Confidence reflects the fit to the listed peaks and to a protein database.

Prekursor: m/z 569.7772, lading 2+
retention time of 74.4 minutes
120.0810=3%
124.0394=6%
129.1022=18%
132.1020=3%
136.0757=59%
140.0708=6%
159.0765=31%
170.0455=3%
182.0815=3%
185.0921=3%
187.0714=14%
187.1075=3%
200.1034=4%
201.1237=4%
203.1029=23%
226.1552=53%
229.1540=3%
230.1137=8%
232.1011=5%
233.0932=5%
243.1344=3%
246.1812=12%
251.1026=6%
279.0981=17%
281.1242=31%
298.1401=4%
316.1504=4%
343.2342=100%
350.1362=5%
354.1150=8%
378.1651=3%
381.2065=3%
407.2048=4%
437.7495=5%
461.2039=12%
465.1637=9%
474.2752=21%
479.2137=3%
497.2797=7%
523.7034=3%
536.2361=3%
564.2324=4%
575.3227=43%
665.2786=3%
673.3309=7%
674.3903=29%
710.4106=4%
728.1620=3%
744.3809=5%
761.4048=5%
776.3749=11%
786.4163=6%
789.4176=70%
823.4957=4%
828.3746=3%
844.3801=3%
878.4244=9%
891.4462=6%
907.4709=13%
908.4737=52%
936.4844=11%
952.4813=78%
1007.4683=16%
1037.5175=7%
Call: GEYDVTMPKV
Estimated confidence: secure, 99%
Elemental formula: C50H79N11O17S
Monoisotopic mass: 1137.5376 Da
Mass error: +2.0 ppm
Matched intensity: 63%
Cleavages seen: 7 of 9
Protein's organism: Homo sapiens
Stretches of unproven order: G1-E2, K9-V10
Peak labels:
120.0810=3% n/a
124.0394=6% n/a
129.1022=18% n/a
132.1020=3% n/a
136.0757=59% imm Y
140.0708=6% n/a
159.0765=31% a2
170.0455=3% n/a
182.0815=3% n/a
185.0921=3% n/a
187.0714=14% b2
187.1075=3% n/a
200.1034=4% n/a
201.1237=4% int VT
203.1029=23% n/a
226.1552=53% int PK
229.1540=3% y2-NH3
230.1137=8% n/a
232.1011=5% n/a
233.0932=5% n/a
243.1344=3% n/a
246.1812=12% y2
251.1026=6% int YD-CO
279.0981=17% int YD
281.1242=31% n/a
298.1401=4% int DVT-H2O
316.1504=4% int DVT
343.2342=100% y3
350.1362=5% b3
354.1150=8% n/a
378.1651=3% int YDV
381.2065=3% n/a
407.2048=4% n/a
437.7495=5% n/a
461.2039=12% n/a
465.1637=9% b4
474.2752=21% y4
479.2137=3% int YDVT
497.2797=7% n/a
523.7034=3% n/a
536.2361=3% a5
564.2324=4% b5
575.3227=43% y5
665.2786=3% b6
673.3309=7% n/a
674.3903=29% y6
710.4106=4% n/a
728.1620=3% n/a
744.3809=5% n/a
761.4048=5% n/a
776.3749=11% n/a
786.4163=6% n/a
789.4176=70% y7
823.4957=4% n/a
828.3746=3% n/a
844.3801=3% n/a
878.4244=9% n/a
891.4462=6% n/a
907.4709=13% n/a
908.4737=52% n/a
936.4844=11% n/a
952.4813=78% y8
1007.4683=16% n/a
1037.5175=7% n/a

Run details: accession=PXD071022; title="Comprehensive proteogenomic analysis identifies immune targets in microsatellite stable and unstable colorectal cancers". The sample was obtained from Homo sapiens. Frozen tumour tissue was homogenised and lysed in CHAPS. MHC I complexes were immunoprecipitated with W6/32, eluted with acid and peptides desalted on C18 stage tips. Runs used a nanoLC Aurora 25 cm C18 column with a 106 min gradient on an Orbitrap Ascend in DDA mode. Experimental condition: material: primary tumor tissue (large intestine); clinical group: mucinous adenocarcinoma; extract: HLA class I peptides (W6/32 immunoprecipitation). There was no protease digestion in this experiment. Run on Orbitrap Ascend.